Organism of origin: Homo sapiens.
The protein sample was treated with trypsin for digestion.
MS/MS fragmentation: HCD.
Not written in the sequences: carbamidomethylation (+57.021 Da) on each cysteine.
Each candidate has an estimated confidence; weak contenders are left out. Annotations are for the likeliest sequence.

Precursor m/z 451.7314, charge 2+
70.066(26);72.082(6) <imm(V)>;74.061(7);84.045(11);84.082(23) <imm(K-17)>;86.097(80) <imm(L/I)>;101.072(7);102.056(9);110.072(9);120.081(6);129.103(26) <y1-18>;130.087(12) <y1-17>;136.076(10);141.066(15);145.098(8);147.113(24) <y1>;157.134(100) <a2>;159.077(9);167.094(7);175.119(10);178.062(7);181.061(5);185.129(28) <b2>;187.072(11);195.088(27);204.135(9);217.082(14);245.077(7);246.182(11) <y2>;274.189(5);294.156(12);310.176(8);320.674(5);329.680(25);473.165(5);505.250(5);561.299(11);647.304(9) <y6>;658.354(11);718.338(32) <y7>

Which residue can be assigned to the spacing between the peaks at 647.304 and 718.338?
That is a gap of 71.034, so it matches alanine (A) (residue mass 71.037).

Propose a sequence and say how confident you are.
- AIAGNDDVK (confidence 99%)